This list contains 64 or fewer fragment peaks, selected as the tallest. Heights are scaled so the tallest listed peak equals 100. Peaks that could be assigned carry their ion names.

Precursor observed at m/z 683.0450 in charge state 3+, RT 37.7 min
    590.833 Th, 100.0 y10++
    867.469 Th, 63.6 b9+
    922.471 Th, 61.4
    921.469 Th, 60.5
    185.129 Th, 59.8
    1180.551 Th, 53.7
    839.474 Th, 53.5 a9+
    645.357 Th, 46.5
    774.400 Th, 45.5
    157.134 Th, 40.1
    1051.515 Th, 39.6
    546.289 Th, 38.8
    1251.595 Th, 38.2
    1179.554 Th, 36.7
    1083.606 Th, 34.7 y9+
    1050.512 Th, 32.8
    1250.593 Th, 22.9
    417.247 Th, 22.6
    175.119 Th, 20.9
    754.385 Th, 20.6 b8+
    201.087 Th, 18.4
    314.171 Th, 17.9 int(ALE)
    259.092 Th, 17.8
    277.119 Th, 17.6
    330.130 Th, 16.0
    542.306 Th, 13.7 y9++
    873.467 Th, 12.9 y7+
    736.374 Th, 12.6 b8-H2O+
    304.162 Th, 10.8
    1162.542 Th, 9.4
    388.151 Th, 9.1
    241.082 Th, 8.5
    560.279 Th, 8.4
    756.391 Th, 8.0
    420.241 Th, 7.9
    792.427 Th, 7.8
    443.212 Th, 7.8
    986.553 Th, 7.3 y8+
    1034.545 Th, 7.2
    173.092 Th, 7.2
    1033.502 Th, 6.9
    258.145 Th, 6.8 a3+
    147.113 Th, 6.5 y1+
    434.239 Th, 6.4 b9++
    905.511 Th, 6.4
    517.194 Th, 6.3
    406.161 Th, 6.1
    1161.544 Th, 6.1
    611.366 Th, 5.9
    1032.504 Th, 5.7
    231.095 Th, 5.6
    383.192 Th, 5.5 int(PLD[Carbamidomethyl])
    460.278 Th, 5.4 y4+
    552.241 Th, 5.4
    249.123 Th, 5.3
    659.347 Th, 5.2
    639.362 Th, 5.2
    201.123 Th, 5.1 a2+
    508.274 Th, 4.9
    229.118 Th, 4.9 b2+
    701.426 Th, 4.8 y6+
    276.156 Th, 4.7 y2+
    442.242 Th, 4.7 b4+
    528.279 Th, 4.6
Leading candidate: VEGRPGASLPPLD[Carbamidomethyl]LQALEK [65%]; alternatively anything else [35%]
Measured neutral mass: 2046.113 Da

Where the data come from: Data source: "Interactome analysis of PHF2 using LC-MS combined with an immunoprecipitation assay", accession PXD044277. Sample from Homo sapiens. The sample: strain: HepG2; material: cells; genotype: overexpression of Flag/SBP-tagged PHF2; extract: streptavidin affinity pull-down; treatment: bait: Flag/SBP-PHF2. Enzyme used for proteolysis: trypsin. Mass spectrometer Q Exactive, fragmentation HCD.